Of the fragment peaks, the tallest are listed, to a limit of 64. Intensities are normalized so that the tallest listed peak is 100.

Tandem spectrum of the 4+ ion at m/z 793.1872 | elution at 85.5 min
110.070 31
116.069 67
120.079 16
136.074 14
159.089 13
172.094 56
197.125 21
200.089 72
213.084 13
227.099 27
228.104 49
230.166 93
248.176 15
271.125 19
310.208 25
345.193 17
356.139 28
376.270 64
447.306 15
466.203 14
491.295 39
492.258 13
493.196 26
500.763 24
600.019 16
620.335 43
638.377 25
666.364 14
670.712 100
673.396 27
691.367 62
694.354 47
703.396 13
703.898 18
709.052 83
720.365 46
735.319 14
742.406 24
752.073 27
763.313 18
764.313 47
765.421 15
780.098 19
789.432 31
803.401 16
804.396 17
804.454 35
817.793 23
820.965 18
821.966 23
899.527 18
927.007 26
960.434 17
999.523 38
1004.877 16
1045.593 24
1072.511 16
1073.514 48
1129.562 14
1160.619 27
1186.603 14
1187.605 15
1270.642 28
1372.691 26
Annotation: 120.08 = imm(F), 136.07 = imm(Y), 230.17 = tag ion, 345.19 = b1, 376.27 = y1, 491.30 = y2, 492.26 = b2, 600.02 = b9^3, 620.34 = y3, 670.71 = b11^3, 691.37 = y4, 709.05 = b12^3, 720.37 = b4, 789.43 = b14^3, 804.45 = y5, 899.53 = b9^2, 1045.59 = y7, 1160.62 = y8, 1372.69 = y10
Call: [+229.1629]-DFLDK[+229.1629]YSLK[+229.1629]PN[+0.9840]DQILAEDK[+229.1629] (confidence 90%)
Elemental formula: C133[13C]16H237N27[15N]4O43 | Calculated mass: 3168.7730 Da | Intensity explained: 40% | Cleavages seen: 11 of 18 | Observed mass: 3168.720 Da | Order not shown by the fragments: L3-D4, K5-K9, P10-N11, Q13-I14

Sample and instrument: The sample was obtained from Mus musculus. Sample conditions: run type: fraction series; material: striatum; mixed conditions: vehicle + L-dopa and sitagliptin + L-dopa; fraction: fraction 05. Protease: trypsin. Recorded with HCD fragmentation (instrument: Orbitrap Exploris 240).